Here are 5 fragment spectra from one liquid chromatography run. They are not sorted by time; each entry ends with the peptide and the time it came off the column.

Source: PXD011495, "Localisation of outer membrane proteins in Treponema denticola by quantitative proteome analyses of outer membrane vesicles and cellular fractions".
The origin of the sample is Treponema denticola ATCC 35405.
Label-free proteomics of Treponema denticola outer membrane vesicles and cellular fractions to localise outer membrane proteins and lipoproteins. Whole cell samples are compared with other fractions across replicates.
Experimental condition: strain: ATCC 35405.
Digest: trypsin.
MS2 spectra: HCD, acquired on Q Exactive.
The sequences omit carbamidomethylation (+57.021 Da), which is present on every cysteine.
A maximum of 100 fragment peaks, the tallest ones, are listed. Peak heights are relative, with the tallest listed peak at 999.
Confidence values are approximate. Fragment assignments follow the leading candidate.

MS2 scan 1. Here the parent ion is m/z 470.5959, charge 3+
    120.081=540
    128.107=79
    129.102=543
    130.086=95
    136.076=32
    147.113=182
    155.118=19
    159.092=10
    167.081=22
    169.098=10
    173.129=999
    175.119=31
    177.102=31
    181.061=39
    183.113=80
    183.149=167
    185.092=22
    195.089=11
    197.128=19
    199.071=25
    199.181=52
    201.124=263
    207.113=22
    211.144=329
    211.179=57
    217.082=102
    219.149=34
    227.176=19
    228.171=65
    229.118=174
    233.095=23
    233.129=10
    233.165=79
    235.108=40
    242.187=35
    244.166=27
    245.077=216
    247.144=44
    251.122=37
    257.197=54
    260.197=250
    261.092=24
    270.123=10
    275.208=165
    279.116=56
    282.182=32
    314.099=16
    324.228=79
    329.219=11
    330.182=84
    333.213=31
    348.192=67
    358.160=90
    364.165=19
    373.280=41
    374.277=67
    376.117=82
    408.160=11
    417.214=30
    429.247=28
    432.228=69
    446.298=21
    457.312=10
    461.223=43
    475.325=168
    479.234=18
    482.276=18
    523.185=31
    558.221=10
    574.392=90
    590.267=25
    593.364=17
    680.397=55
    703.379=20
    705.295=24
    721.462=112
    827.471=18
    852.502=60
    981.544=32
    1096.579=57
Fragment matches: 120.081 imm F, 129.102 y1-H2O+, 130.086 y1-NH3+, 147.113 y1+, 173.129 a2+, 183.113 b2-H2O+, 199.181 internal LI-CO, 201.124 b2+, 217.082 internal DE-CO, 219.149 internal FV-CO, 227.176 internal LI, 228.171 internal VK, 229.118 internal ID, 233.095 internal EM-CO, 245.077 internal DE, 247.144 internal FV, 251.122 internal MF-CO, 257.197 y2-H2O+, 261.092 internal EM, 275.208 y2+, 279.116 internal MF, 329.219 internal TVK, 330.182 internal FVT-H2O, 348.192 internal FVT, 358.160 internal IDE, 374.277 y3+, 376.117 internal DEM, 408.160 internal EMF, 457.312 y4-H2O+, 475.325 y4+, 479.234 internal MFVT, 482.276 y8-H2O++, 523.185 internal DEMF, 574.392 y5+, 721.462 y6+, 852.502 y7+, 981.544 y8+, 1096.579 y9+
Proposed sequence: SLIDEMFVTVKK, secure, 99%
Eluted at 75.9 min

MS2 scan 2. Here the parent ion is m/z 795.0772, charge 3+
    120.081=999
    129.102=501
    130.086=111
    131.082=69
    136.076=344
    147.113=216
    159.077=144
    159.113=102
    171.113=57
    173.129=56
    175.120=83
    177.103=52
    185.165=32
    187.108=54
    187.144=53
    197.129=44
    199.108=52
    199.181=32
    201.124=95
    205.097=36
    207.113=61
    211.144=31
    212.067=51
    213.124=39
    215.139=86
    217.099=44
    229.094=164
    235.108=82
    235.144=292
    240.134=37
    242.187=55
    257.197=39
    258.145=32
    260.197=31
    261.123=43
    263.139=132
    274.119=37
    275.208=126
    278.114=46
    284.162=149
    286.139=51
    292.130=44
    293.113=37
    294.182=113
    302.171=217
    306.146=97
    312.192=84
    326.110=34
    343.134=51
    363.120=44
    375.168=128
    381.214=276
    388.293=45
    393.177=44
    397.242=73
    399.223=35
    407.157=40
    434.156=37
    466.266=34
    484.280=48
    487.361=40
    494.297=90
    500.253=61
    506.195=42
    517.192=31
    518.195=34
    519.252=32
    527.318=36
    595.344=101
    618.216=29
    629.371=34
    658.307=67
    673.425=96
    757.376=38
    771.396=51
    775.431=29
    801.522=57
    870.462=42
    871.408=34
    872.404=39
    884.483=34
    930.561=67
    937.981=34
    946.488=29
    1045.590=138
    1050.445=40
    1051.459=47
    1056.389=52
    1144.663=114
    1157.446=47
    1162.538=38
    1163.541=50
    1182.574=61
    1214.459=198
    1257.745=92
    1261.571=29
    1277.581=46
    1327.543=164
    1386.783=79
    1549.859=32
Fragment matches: 120.081 imm F, 129.102 y1-H2O+, 130.086 y1-NH3+, 131.082 a2+, 136.076 imm Y, 147.113 y1+, 159.077 b2+, 257.197 y2-H2O+, 274.119 internal GFS-H2O, 275.208 y2+, 286.139 internal GEV, 292.130 internal GFS, 306.146 b3+, 343.134 internal NNN, 375.168 b4-H2O+, 388.293 y3+, 393.177 b4+, 399.223 internal GEVI, 407.157 internal NYE, 487.361 y4+, 629.371 y11++, 673.425 y6+, 775.431 y13++, 801.522 y7+, 930.561 y8+, 937.981 y16-NH3++, 946.488 y16++, 1045.590 y9+, 1144.663 y10+, 1257.745 y11+, 1386.783 y12+, 1549.859 y13+
Proposed sequence: TGFSVNNNYELVDEKGEVIKK, secure, 99%
Eluted at 54.9 min

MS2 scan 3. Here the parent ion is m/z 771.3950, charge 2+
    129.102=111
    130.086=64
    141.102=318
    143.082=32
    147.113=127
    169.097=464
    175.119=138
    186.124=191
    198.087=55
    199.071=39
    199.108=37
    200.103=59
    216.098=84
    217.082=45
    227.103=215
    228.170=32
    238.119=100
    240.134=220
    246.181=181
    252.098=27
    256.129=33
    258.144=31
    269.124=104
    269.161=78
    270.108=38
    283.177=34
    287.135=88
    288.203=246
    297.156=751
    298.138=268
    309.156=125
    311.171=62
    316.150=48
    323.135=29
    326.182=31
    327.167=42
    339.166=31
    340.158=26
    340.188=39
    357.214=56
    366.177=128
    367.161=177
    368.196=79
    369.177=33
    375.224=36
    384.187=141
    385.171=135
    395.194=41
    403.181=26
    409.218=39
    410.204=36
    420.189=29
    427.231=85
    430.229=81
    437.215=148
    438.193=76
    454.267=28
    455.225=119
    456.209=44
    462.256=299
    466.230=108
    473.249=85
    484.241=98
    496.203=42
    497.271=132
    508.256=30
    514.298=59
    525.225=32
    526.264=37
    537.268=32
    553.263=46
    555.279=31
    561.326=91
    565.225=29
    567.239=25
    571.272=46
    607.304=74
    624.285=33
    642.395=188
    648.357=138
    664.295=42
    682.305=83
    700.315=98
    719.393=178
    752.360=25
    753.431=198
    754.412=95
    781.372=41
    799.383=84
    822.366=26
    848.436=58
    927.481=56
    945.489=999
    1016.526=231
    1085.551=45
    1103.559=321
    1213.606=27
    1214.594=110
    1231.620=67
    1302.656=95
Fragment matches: 129.102 y1-H2O+, 130.086 y1-NH3+, 143.082 b2+, 147.113 y1+, 228.170 y2-H2O+, 238.119 internal SAP-H2O, 240.134 b3+, 246.181 y2+, 256.129 internal SAP, 258.144 internal ASV, 269.124 internal AQS-H2O, 283.177 a4+, 287.135 internal AQS, 297.156 internal PAQ, 298.138 internal APE, 311.171 b4+, 316.150 internal VSE, 357.214 y3-H2O+, 368.196 internal APAQ, 369.177 internal APEA, 375.224 y3+, 384.187 internal PAQS, 385.171 internal SAPE, 403.181 internal SVSE, 455.225 internal PAQSA, 462.256 y4+, 473.249 y9++, 484.241 internal PEASV, 508.256 b6-H2O+, 526.264 b6+, 561.326 y5+, 571.272 internal PEASVS, 607.304 y12-H2O++, 648.357 y6+, 719.393 y7+, 848.436 y8+, 927.481 y9-H2O+, 945.489 y9+, 1016.526 y10+, 1085.551 y11-H2O+, 1103.559 y11+, 1213.606 y12-H2O+, 1214.594 y12-NH3+, 1231.620 y12+, 1302.656 y13+
Proposed sequence: AAPAQSAPEASVSEVK, secure, 99%
Eluted at 36.5 min

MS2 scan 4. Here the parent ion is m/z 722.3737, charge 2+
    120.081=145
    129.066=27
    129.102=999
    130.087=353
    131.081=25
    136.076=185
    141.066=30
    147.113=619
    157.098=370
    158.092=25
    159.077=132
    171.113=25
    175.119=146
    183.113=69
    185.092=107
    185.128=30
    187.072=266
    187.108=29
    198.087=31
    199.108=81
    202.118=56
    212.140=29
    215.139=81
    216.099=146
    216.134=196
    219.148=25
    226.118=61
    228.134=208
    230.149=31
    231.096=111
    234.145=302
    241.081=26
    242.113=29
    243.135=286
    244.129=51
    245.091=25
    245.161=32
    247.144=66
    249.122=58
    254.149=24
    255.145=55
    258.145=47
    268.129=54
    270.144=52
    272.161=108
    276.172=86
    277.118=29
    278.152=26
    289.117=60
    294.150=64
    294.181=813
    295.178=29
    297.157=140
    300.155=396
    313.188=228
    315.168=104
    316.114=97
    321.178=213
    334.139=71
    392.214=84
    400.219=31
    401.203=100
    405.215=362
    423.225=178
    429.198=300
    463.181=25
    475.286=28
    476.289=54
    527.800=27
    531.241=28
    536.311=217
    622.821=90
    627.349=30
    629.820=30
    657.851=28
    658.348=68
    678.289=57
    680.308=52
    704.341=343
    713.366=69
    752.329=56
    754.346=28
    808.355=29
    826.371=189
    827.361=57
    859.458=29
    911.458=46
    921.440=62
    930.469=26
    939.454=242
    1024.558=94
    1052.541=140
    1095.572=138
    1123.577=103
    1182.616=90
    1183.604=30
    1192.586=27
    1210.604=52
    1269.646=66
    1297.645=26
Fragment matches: 129.102 y1-H2O+, 130.087 y1-NH3+, 147.113 y1+, 216.134 y2-H2O+, 231.096 a2+, 234.145 y2+, 241.081 b2-H2O+, 254.149 internal LAS-H2O, 272.161 internal LAS, 321.178 y3+, 392.214 y4+, 527.800 y10-NH3++, 536.311 y10++, 657.851 y12++, 680.308 b6-NH3+, 713.366 prec-H2O++, 808.355 b7-H2O+, 826.371 b7+, 911.458 a8+, 921.440 b8-H2O+, 939.454 b8+, 1052.541 b9+, 1123.577 b10+, 1182.616 a11+, 1192.586 b11-H2O+, 1210.604 b11+, 1269.646 a12+, 1297.645 b12+
Proposed sequence: EENPRAEILASSK, secure, 99%
Eluted at 35.2 min

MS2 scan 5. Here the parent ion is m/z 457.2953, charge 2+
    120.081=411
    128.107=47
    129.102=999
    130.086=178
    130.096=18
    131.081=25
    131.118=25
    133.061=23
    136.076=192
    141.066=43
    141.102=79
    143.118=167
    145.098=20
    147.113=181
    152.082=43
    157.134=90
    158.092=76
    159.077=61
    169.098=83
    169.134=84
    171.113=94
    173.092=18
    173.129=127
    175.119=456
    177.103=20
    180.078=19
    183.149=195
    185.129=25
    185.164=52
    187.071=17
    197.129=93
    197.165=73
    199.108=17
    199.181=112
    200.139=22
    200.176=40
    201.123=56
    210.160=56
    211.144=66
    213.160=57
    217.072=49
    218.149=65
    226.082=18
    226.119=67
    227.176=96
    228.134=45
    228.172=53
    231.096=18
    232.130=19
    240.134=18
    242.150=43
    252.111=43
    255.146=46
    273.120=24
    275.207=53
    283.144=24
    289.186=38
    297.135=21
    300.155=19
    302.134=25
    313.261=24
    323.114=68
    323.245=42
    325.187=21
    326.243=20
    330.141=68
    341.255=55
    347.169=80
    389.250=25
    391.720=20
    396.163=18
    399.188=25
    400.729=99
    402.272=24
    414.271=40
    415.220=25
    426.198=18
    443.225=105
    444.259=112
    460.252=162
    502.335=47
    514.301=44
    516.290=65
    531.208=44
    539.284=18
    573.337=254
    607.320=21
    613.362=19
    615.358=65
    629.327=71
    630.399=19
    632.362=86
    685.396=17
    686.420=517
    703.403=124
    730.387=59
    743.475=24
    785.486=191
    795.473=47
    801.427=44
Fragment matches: 158.092 y1-NH3+, 175.119 y1+, 200.176 a2+, 210.160 b2-H2O+, 211.144 b2-NH3+, 228.172 b2+, 273.120 y2-NH3+, 275.207 b5-H2O++, 313.261 a3+, 323.245 b3-H2O+, 326.243 internal VII, 330.141 y3-NH3+, 341.255 b3+, 347.169 y3+, 443.225 y4-NH3+, 460.252 y4+, 573.337 y5+, 686.420 y6+, 785.486 y7+
Proposed sequence: KVIIIGDR, secure, 99%
Eluted at 38.2 min